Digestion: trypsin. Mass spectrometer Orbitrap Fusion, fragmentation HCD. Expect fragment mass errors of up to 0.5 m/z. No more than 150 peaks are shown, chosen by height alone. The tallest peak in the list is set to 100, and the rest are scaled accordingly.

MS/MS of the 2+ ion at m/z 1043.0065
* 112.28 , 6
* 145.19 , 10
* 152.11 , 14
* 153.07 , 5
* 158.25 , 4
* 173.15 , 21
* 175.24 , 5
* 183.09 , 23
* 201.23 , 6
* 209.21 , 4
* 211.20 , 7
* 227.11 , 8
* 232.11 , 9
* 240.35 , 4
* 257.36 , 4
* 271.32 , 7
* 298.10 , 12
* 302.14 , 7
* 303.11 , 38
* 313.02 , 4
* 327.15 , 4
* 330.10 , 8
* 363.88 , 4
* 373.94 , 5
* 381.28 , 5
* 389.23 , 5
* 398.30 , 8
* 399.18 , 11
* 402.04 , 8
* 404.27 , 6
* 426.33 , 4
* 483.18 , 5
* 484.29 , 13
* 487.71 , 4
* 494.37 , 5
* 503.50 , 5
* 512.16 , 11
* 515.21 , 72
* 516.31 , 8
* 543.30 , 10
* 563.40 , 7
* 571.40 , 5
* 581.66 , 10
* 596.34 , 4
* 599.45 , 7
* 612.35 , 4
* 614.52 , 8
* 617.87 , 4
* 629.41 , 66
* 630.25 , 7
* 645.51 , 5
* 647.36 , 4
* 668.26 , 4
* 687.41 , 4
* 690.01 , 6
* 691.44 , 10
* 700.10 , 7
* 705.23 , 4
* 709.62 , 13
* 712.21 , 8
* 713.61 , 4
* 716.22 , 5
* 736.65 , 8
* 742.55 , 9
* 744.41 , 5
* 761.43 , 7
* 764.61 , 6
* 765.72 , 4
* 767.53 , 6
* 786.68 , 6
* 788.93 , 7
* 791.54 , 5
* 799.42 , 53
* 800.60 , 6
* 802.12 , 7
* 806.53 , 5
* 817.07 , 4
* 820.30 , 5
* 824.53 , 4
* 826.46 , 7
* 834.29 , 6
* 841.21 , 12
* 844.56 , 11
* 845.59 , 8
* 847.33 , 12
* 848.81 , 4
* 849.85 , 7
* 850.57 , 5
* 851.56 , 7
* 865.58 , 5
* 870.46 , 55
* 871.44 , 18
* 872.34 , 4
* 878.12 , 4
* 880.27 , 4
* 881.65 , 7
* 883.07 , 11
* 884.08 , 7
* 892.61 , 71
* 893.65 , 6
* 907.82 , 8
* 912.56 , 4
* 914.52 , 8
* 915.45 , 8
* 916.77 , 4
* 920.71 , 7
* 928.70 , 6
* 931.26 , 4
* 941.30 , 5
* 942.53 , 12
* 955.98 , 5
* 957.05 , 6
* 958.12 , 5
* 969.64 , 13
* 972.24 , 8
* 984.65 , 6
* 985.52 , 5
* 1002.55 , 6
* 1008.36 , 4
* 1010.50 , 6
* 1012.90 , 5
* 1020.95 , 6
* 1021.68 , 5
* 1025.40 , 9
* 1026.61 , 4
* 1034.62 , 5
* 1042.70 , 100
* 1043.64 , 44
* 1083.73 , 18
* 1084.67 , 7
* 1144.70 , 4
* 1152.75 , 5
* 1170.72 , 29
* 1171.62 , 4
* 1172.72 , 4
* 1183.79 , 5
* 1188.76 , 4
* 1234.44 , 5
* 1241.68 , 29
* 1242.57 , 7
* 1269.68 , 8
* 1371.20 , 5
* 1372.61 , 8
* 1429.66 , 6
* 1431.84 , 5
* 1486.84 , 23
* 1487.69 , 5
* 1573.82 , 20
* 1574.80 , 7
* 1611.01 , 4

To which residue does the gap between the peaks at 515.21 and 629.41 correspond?
Gap 114.20: asparagine (N), residue mass 114.04.

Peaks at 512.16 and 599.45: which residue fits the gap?
gap=87.29; residue=serine (S); residue mass=87.03

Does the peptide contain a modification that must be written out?
No, there is none to report.

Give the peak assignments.
y1 +R = 175.24, y2 +G = 232.11, y3 +A = 303.11, y5 +PD = 515.21, y6 +N = 629.41, y7 +L = 742.55, y8 +G = 799.42, y9 +A = 870.46, y10 +V = 969.64, y11 +N = 1083.73, y12 +S = 1170.72, y13 +A = 1241.68, y14 +M = 1372.61, y15 +G = 1429.66, y16 +G = 1486.84, y17 +S = 1573.82, y19^2 +PI = 892.61, y20^2 +E = 957.05, b2 +TA = 173.15, b3 +E = 302.14, b4 +P = 399.18, b5 +I = 512.16, b6 +S = 599.45, b9 +GGM = 844.56, b10 +A = 915.45, b11 +S = 1002.55, y12-H2O = 1152.75, b4-H2O = 381.28, b5-H2O = 494.37, b9-H2O = 826.46, b14-NH3 = 1269.68, a2 = 145.19, a5 = 484.29, a6 = 571.40, y5 iso1 = 516.31, y6 iso1 = 630.25, y8 iso1 = 800.60, y9 iso1 = 871.44, y11 iso1 = 1084.67, y12 iso1 = 1171.62, y13 iso1 = 1242.57, y16 iso1 = 1487.69, y17 iso1 = 1574.80

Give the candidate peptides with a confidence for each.
TAEPISGGMASNVAGLNPDAGR 0.99

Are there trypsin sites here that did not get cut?
There are none.

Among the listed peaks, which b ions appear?
b2, b3, b4, b5, b6, b9, b10 and b11.